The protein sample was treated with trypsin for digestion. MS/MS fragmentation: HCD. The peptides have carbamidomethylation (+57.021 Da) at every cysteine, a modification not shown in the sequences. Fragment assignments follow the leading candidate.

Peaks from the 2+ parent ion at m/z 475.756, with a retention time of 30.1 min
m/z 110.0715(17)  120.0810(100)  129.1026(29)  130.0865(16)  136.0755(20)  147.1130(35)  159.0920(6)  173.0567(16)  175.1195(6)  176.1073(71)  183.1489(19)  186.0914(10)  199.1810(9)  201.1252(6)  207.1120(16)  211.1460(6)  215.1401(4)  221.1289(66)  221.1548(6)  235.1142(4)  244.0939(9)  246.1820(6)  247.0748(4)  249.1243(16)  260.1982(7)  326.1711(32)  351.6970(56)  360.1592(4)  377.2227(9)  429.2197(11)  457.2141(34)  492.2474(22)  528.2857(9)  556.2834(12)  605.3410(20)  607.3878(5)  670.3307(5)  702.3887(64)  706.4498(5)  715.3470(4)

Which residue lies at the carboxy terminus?
Lysine, K.

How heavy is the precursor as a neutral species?
The expression (m/z − 1.00728) × 2 evaluates to 949.497 Da.

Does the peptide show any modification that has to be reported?
None.

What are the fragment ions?
imm F	120.0810
a(2)	221.1289
y(6)	702.3887
y(6)^2	351.6970
y(1)	147.1130
PIDM internal	457.2141
PID internal	326.1711
y(1)-18	129.1026
y(4)	492.2474
PI-28 internal	183.1489
y(1)-17	130.0865
b(2)	249.1243
b(5)-18	556.2834
y(3)	377.2227
y(2)	246.1820
PI internal	211.1460
IDM internal	360.1592
DM internal	247.0748

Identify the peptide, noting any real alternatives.
FTPIDMVK - almost certain, 99%

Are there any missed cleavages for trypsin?
No missed cleavages.